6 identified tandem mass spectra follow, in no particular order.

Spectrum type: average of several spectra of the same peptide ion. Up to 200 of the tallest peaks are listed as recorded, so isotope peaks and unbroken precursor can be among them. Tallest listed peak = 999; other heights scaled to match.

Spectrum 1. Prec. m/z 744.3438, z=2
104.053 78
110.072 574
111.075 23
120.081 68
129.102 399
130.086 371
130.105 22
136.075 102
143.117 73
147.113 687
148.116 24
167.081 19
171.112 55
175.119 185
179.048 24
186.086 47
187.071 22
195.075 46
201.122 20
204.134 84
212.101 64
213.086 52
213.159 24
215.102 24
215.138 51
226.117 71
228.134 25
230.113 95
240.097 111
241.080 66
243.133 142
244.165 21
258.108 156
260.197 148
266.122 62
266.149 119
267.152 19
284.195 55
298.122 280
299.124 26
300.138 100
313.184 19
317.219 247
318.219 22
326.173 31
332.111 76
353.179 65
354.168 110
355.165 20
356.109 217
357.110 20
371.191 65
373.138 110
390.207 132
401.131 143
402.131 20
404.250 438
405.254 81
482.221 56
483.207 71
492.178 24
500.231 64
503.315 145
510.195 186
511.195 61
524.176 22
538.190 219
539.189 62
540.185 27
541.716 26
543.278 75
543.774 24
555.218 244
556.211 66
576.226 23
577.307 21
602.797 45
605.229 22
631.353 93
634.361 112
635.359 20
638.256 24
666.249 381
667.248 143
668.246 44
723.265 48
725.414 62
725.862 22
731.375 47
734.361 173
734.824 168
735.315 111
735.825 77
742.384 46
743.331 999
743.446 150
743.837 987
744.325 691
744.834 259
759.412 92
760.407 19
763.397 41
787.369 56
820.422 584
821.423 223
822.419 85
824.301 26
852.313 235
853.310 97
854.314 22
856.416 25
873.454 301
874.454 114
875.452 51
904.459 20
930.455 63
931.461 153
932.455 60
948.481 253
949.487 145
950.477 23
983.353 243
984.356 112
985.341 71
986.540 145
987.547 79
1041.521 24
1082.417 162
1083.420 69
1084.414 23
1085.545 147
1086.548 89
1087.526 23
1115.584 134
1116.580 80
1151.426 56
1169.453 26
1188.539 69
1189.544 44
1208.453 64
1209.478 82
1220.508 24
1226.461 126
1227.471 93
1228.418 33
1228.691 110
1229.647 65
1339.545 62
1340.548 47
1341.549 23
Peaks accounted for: y1 at 147.113 | y2 at 260.197 | y3 at 317.219 | y4 at 404.250 | y5 at 503.315 | y6 at 634.361 | y7 at 763.397 | y8 at 820.422 | y9 at 948.481 | y10 at 1085.545 | y10++ at 543.278 | y11 at 1188.539 | b3 at 300.138 | y1-H2O at 129.102 | y1-NH3 at 130.086 | y9-NH3 at 931.461 | immonium M at 104.053 | immonium H at 110.072 | immonium H 13C at 111.075 | y1-H2O 13C at 130.105 | y1 13C at 148.116 | y3 13C at 318.219 | y4 13C at 405.254 | y10++ 13C at 543.774 | y6 13C at 635.359 | y8 13C at 821.423 | y8 13C2 at 822.419 | y9-NH3 13C at 932.455 | y9 13C at 949.487 | y9 13C2 at 950.477 | y10 13C at 1086.548 | y11 13C at 1189.544
Top hit: CPVCHQGEMVSGIK
Reliability: high
Protein: Antitoxin MqsA (mqsA, Q46864)
Order not shown by the fragments: C1-V3

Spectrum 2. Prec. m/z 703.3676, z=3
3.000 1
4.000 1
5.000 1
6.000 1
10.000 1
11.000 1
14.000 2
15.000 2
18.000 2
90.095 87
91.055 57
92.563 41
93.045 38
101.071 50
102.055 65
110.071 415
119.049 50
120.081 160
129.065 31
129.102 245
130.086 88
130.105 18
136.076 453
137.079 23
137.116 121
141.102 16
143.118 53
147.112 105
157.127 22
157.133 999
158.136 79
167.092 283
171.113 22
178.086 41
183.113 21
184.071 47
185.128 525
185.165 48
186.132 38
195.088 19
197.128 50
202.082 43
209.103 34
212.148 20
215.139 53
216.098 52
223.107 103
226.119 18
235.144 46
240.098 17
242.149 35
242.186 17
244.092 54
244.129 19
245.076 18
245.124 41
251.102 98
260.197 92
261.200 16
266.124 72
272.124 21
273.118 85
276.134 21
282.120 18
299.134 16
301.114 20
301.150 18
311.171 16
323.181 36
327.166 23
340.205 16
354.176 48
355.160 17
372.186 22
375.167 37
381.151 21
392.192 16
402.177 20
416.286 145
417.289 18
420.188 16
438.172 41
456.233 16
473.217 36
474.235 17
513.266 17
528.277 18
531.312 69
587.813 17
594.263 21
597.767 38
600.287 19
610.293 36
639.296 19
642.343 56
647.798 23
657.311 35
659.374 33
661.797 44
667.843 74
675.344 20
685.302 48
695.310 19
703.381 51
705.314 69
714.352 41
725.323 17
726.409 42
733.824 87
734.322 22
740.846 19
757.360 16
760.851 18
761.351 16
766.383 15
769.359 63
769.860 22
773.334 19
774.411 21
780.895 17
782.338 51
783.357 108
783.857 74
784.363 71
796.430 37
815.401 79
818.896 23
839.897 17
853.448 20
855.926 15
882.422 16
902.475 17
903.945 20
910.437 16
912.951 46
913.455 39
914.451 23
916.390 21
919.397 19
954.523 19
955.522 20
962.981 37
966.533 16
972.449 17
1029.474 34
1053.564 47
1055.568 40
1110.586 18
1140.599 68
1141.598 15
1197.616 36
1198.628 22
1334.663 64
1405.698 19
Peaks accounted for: y1 at 147.112 | y2 at 260.197 | y4 at 416.286 | y5 at 531.312 | y6 at 659.374 | y7 at 796.430 | y9 at 966.533 | y10 at 1053.564 | y11 at 1197.616 | y12++ at 667.843 | y18++ at 912.951 | b2 at 185.128 | b9 at 774.411 | b10++ at 456.233 | b13++ at 600.287 | y1-H2O at 129.102 | y1-NH3 at 130.086 | y2-H2O at 242.186 | y6-NH3 at 642.343 | y18-H2O++ at 903.945 | a2 at 157.133 | int. GA at 129.065 | int. GI-CO at 143.118 | int. GI at 171.113 | int. GSG-H2O at 184.071 | int. GSG at 202.082 | int. AH at 209.103 | int. SGA at 216.098 | int. VGS-H2O at 226.119 | int. QD at 244.092 | int. VGS at 244.129 | int. HQ at 266.124 | int. DGV at 272.124 | int. GSGA at 273.118 | int. GAF at 276.134 | int. HS[Carbamidomethyl] at 282.120 | int. QDG at 301.114 | int. VGSG at 301.150 | int. HQD at 381.151 | int. HQDG at 438.172 | immonium Q at 101.071 | immonium H at 110.071 | immonium F at 120.081 | y1-H2O 13C at 130.105 | a2 13C at 158.136 | b2 13C at 186.132 | y2 13C at 261.200 | y4 13C at 417.289 | y18++ 13C at 913.455 | y11 13C at 1198.628
Top hit: AIVGSGAFAHS[Carbamidomethyl]SGIHQDGVLK
Reliability: high
Protein: 2-isopropylmalate synthase (leuA, P09151)
Order not shown by the fragments: A1-I2, G4-A9, G18-V19

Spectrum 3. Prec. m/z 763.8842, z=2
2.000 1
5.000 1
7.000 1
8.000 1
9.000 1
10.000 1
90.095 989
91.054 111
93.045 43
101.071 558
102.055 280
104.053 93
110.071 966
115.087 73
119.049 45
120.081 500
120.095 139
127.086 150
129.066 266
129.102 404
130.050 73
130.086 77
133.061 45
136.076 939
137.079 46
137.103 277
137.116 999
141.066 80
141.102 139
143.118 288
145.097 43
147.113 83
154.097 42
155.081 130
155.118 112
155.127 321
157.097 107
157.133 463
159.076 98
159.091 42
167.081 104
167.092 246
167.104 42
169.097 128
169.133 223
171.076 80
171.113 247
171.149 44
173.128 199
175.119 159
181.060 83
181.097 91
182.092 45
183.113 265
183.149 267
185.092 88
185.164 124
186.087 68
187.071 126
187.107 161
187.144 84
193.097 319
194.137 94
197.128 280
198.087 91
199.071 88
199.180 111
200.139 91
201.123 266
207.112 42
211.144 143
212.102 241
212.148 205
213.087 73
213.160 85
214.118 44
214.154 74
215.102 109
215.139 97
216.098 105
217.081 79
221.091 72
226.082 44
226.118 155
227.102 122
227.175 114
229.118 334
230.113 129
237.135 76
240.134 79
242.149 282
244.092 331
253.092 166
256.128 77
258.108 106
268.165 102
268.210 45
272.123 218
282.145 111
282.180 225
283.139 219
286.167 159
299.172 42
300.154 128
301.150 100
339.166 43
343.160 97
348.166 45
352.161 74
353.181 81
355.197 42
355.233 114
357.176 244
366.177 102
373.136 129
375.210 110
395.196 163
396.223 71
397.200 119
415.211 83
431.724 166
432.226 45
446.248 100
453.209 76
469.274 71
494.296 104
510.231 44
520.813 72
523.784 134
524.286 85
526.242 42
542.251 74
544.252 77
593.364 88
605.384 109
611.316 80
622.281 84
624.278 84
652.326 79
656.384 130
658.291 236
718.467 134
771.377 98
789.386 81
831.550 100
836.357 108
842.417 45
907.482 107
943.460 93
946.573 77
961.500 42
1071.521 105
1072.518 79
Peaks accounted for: y1 at 155.127 | y2 at 286.167 | y3 at 415.211 | y4 at 544.252 | y5 at 658.291 | y6 at 771.377 | y7 at 842.417 | y8 at 943.460 | y10 at 1071.521 | b2 at 129.066 | b3 at 242.149 | b4 at 357.176 | y1-H2O at 137.116 | y3-H2O at 397.200 | y4-H2O at 526.242 | b4-H2O at 339.166 | a2 at 101.071 | a3 at 214.154 | immonium E at 102.055 | immonium M at 104.053 | y10 13C at 1072.518
Top hit: GALDVGATAINEEMK[Label:13C(6)15N(2)]
Reliability: fairly high
Protein: NADP-dependent malic enzyme (maeB, P76558)
Order not shown by the fragments: G1-A2, G6-A7

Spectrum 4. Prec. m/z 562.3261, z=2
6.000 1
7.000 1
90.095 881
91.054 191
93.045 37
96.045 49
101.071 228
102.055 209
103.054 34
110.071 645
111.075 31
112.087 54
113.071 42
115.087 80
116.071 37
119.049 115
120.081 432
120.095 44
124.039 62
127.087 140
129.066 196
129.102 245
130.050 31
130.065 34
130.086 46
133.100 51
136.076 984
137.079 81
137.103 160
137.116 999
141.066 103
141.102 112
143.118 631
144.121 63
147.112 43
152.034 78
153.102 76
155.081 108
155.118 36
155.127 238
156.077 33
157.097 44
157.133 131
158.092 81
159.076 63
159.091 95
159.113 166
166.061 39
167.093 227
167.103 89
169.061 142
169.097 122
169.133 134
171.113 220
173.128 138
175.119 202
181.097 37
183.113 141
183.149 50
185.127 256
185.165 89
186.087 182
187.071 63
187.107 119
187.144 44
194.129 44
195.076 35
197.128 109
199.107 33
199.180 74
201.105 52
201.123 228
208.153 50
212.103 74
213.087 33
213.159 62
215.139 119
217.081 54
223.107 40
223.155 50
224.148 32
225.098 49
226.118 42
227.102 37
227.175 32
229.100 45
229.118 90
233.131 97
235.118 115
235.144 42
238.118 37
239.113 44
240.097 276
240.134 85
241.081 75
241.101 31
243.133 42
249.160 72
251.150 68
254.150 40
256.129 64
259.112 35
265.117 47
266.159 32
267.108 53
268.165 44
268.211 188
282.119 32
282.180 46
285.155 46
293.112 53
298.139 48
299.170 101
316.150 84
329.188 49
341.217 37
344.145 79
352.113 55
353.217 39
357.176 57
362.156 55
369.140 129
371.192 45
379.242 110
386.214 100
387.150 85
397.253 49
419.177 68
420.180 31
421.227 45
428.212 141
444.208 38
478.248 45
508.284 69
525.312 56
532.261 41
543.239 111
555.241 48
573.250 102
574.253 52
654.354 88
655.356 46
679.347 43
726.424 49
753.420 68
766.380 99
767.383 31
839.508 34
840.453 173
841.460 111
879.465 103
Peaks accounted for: y1 at 155.127 | y2 at 268.211 | y3 at 397.253 | y4 at 525.312 | y5 at 654.354 | y6 at 753.420 | y7 at 840.453 | b2 at 171.113 | y1-H2O at 137.116 | y3-H2O at 379.242 | y4-NH3 at 508.284 | b2-H2O at 153.102 | b4-H2O at 353.217 | a2 at 143.118 | immonium Q at 101.071 | immonium E at 102.055 | a2 13C at 144.121 | y5 13C at 655.356 | y7 13C at 841.460
Top hit: GLISVEQEIK[Label:13C(6)15N(2)]
Reliability: fairly high
Protein: Uncharacterized protein YffS (yffS, P76550)
Order not shown by the fragments: G1-L2

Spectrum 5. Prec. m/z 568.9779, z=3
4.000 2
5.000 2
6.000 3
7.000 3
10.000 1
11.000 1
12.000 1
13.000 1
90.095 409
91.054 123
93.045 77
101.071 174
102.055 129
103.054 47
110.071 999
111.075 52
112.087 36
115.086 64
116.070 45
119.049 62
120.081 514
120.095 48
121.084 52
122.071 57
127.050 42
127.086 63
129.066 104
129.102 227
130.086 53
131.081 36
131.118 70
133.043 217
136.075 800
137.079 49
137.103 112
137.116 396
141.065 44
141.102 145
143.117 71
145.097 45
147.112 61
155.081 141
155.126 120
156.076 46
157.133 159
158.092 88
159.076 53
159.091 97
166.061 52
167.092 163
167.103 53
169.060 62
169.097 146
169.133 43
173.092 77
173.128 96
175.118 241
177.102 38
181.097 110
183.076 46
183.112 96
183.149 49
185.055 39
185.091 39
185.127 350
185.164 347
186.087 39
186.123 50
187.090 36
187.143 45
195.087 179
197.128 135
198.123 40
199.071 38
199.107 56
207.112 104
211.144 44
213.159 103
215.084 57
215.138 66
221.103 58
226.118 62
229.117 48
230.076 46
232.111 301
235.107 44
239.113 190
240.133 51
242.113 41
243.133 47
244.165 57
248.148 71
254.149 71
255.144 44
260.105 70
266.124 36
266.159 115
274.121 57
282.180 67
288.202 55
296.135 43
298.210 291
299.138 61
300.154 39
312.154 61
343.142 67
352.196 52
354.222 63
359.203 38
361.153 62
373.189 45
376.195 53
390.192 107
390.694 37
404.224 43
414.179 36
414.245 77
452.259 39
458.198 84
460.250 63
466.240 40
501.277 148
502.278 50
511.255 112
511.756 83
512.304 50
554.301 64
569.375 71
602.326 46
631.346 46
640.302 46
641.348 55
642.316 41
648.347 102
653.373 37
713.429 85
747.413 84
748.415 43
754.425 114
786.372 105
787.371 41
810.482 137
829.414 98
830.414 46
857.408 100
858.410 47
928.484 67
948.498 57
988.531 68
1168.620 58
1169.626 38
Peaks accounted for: y1 at 155.126 | y3 at 354.222 | y5 at 554.301 | y6 at 653.373 | y9 at 948.498 | b2 at 213.159 | b3 at 373.189 | y1-H2O at 137.116 | y2-NH3 at 266.159 | y4-NH3 at 466.240 | a2 at 185.164 | immonium Q at 101.071 | immonium E at 102.055 | immonium H at 110.071 | immonium C(cam) at 133.043 | immonium H 13C at 111.075
Top hit: VLC[Carbamidomethyl]VTALGHTVAEAQK[Label:13C(6)15N(2)]
Reliability: fairly high
Protein: Phosphoribosylamine--glycine ligase (purD, P15640)
Order not shown by the fragments: V1-L2, V4-L7, G8-T10, A12-E13, A14-Q15

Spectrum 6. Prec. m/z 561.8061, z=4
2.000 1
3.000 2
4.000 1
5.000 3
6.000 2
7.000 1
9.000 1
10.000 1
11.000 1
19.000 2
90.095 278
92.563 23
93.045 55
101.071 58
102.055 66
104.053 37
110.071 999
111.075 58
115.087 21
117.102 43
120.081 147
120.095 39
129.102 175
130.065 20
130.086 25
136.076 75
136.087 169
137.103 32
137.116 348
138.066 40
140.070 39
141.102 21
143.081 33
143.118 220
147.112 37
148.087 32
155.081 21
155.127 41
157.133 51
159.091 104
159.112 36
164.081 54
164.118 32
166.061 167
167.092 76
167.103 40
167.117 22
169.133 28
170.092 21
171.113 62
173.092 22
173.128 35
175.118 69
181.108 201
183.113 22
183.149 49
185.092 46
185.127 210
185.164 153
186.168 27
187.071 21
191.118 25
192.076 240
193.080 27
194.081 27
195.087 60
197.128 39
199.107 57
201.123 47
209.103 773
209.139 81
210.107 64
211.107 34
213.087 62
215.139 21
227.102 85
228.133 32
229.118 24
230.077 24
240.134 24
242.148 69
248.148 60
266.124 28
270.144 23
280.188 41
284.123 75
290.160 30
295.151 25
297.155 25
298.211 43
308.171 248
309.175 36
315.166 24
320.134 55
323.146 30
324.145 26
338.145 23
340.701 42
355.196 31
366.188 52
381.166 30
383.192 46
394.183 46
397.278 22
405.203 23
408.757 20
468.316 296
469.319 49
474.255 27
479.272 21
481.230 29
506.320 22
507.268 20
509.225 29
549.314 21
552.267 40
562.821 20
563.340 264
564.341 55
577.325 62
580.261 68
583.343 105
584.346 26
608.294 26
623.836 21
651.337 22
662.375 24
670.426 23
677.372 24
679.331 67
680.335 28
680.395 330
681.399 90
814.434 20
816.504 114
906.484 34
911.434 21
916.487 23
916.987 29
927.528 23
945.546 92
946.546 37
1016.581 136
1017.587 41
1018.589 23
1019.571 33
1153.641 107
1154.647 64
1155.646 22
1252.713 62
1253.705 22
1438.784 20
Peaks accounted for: y1 at 185.127 | y2 at 298.211 | y3 at 397.278 | y4 at 468.316 | y5 at 583.343 | y6 at 680.395 | y6++ at 340.701 | b2 at 209.103 | b3 at 308.171 | b6 at 549.314 | b8 at 677.372 | b9 at 814.434 | y1-H2O at 167.117 | b3-H2O at 290.160 | a2 at 181.108 | int. IAG at 242.148 | int. AGH at 266.124 | int. PDA at 284.123 | int. HAE-H2O at 320.134 | int. GAGH at 323.146 | int. HAE at 338.145 | int. EKP at 355.196 | int. GHW at 381.166 | int. PDAV at 383.192 | immonium E at 102.055 | immonium H at 110.071 | immonium W at 159.091 | immonium H 13C at 111.075 | b2 13C at 210.107 | b3 13C at 309.175 | y4 13C at 469.319 | y5 13C at 584.346 | y6 13C at 681.399
Top hit: AHVIAGAGHWVHAEKPDAVLR[Label:13C(6)15N(4)]
Reliability: fairly high
Protein: Esterase YbfF (ybfF, P75736)
Order not shown by the fragments: A1-H2, I4-G6, A7-G8, W10-K15

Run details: Biological source: Escherichia coli. Fragmentation was done with HCD.